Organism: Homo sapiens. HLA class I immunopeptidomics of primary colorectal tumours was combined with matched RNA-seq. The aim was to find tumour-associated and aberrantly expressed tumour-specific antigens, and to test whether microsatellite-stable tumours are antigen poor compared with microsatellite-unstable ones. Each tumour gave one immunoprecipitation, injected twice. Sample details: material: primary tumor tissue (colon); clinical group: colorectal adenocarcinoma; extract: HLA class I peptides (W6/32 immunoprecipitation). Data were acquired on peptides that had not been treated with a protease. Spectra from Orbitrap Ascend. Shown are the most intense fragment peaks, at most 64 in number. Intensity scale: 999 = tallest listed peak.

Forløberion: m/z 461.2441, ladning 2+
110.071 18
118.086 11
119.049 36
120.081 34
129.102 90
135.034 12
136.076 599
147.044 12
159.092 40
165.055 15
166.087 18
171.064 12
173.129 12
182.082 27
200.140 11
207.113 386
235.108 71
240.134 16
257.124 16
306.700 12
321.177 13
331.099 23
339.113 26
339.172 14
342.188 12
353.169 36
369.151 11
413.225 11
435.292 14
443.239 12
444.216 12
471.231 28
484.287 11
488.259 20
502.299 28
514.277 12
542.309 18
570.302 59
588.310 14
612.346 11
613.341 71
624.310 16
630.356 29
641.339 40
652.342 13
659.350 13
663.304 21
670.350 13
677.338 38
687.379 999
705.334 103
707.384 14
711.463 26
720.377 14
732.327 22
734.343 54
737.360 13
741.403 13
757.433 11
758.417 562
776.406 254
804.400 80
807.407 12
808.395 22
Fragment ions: 118.09: y1, 136.08: imm Y, 207.11: a2, 235.11: b2, 257.12: int AGQ, 342.19: int GQR, 353.17: b6(2+), 413.23: int AGQR, 471.23: int GQRE, 484.29: y4-H2O, 502.30: y4, 612.35: y5-H2O, 630.36: y5, 670.35: y6-NH3, 677.34: a6, 687.38: y6, 705.33: b6, 758.42: y7, 776.41: a7, 804.40: b7
Best hit: YAGQREVV
Confidence in the match: 99%
Modifications: none | Calculated mass: 920.4716 Da | Share of listed intensity explained: 77% | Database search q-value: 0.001 | Source protein: Formin-binding protein 1-like (FNBP1L, Q5T0N5) | Location: 82-89 | Measured neutral mass: 920.474 Da